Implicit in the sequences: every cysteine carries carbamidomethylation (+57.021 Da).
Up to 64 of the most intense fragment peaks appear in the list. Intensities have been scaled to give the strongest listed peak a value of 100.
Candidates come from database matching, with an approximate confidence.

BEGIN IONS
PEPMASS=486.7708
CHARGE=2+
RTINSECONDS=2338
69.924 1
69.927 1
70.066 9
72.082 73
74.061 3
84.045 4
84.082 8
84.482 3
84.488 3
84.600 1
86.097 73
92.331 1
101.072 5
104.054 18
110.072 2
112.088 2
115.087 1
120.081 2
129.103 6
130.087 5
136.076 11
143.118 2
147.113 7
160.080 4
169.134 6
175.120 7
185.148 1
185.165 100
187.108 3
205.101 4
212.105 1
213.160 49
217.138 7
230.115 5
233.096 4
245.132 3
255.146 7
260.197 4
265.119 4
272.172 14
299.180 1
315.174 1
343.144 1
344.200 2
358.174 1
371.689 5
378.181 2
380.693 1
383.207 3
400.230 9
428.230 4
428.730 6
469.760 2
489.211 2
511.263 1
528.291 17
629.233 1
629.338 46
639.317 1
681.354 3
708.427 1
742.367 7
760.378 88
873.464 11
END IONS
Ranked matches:
* VLMTQQPR, 0.99
Modified residues: none
Error: +4.9 ppm
Explained intensity: 86%
Backbone bonds with an ion: 7 of 7
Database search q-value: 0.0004
Protein match: H/ACA ribonucleoprotein complex subunit 3 (Nop10, Q9CQS2)
Location: 54-61
Measured neutral mass: 971.527 Da
Peak annotations: imm. P (70.066); imm. V (72.082); imm. T (74.061); imm. Q-17 (84.045); imm. L/I (86.097); imm. Q (101.072); imm. M (104.054); imm. R-17 (112.088); y1 (175.120); a2 (185.165); int(MT-28) (205.101); int(TQ-18) (212.105); b2 (213.160); int(LM-28) (217.138); int(TQ) (230.115); int(MT) (233.096); int(LM) (245.132); y2-17 (255.146); y2 (272.172); y5^2+ (315.174); b3 (344.200); int(TQQ) (358.174); y6-18^2+ (371.689); y6^2+ (380.693); y3-17 (383.207); y3 (400.230); y7-18^2+ (428.230); int(MTQQ) (489.211); y4-17 (511.263); y4 (528.291); y5 (629.338); y6-18 (742.367); y6 (760.378); y7 (873.464)

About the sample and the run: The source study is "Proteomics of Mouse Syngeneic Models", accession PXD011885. The sample was obtained from Mus musculus. The sample: strain: A20; tumor type: B cell lymphoma; extract: membrane-enriched fraction. Proteolysis: trypsin. MS2 spectra: HCD, acquired on Q Exactive.